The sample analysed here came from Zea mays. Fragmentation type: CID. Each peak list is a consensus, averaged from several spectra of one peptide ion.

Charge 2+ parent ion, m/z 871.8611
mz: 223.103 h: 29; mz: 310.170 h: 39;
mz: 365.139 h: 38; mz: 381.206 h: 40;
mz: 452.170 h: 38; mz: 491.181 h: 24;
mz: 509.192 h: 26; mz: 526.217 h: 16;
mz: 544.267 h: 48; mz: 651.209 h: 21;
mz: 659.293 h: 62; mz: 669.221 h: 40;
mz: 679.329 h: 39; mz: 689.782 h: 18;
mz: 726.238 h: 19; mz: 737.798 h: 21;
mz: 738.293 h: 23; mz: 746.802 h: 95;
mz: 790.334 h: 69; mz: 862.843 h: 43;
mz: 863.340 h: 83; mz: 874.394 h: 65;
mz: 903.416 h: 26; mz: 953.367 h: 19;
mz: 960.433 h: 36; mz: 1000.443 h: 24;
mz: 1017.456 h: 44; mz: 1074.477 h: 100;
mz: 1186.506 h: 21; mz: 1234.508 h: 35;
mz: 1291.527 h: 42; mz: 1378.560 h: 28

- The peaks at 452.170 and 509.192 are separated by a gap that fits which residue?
  The step is 57.022; glycine (G) has residue mass 57.021 and matches it.

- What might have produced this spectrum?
  SYNSGC(cam)GGGLMDYAYK
Match probability: 0.99

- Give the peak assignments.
  y10 (1074.48) | y14(2+) (746.80) | prec-NH3(2+) (863.34) | y6 (790.33) | y5 (659.29) | y4 (544.27) | y9 (1017.46) | prec-H2O(2+) (862.84) | y12 (1291.53) | y3 (381.21) | b6 (669.22) | y2 (310.17) | b4 (452.17) | b3 (365.14) | y8 (960.43) | y11 (1234.51) | a2 (223.10) | y13 (1378.56) | y7 (903.42) | b5 (509.19) | y9-NH3 (1000.44) | b5-H2O (491.18) | y14-NH3(2+) (738.29) | y14-H2O(2+) (737.80) | b6-H2O (651.21) | b7 (726.24) | b10 (953.37) | y13(2+) (689.78)